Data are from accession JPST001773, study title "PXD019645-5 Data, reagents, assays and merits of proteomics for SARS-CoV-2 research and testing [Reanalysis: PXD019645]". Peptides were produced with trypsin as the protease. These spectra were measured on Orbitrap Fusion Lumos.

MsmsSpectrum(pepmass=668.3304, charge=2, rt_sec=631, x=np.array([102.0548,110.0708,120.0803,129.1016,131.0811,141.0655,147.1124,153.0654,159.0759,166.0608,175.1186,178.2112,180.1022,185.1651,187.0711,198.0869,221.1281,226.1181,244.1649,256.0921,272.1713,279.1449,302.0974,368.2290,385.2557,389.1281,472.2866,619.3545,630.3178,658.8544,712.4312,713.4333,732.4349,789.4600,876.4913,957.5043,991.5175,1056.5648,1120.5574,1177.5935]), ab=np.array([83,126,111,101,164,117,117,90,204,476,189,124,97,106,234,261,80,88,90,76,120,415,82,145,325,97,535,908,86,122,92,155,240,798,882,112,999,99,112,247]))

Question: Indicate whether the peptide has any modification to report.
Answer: No, none to report.

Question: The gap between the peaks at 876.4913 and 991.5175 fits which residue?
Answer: The residue mass of aspartate (D) is 115.0269, which matches the gap of 115.0262.

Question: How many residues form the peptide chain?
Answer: Length: 13 residues.

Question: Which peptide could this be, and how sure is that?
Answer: ASGEDSGLFSPIR
Confidence in the match: 99%

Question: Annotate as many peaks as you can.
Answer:
175.1186	y1
385.2557	y3
472.2866	y4
619.3545	y5
732.4349	y6
789.4600	y7
876.4913	y8
991.5175	y9
1120.5574	y10
159.0759	b2
368.2290	y3-NH3
141.0655	b2-H2O
198.0869	b3-H2O
131.0811	a2
187.0711	internal-GE
302.0974	internal-GED
389.1281	internal-SGED
102.0548	E immonium
120.0803	F immonium

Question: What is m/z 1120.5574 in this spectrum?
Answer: The ion y10 accounts for m/z 1120.5574: the last 10 residues (EDSGLFSPIR), charge 1+.

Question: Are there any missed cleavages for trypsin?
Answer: None were missed.

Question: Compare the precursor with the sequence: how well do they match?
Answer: -0.3 ppm, based on a calculated m/z of 668.3306.

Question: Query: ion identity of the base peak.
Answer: mz=991.5175; ion=y9; description=the last 9 residues (DSGLFSPIR), charge 1+